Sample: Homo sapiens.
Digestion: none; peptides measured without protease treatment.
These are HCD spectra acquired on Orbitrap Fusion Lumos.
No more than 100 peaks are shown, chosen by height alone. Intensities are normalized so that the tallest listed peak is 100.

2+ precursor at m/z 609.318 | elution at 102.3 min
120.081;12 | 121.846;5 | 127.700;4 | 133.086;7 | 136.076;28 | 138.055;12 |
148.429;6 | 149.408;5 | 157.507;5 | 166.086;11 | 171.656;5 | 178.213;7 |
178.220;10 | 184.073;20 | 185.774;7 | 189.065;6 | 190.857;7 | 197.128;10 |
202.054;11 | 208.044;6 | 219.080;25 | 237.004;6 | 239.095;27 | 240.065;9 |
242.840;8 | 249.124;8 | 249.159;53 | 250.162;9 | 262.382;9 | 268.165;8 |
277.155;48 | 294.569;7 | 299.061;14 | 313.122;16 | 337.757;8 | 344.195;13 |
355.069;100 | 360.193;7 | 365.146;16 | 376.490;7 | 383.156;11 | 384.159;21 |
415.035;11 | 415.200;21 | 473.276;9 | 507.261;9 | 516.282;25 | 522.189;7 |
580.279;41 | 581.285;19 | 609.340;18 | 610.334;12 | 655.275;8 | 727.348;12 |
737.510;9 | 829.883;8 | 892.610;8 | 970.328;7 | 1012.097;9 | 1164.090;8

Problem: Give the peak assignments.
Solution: 166.086: y1 +F, 313.122: y2 +M[+15.9949], 384.159: y3 +A, 580.279: y5 +PV, 727.348: y6 +F, 277.155: b2 +IY, 249.124: y2-CH4SO, 516.282: y5-CH4SO, 473.276: b4-H2O, 249.159: a2, 268.165: int(PVA), 344.195: int(FPV), 415.200: int(PVAM[+15.9949]), 120.081: Imm-F, 136.076: Imm-Y, 250.162: a2 13C, 581.285: y5 13C

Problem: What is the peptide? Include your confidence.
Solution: IYLTFPVAM[+15.9949]F
Certainty: very strong

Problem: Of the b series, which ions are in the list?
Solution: b2.

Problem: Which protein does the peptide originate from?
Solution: Protein PET100 homolog, mitochondrial (PET100, P0DJ07), residues 12 to 21.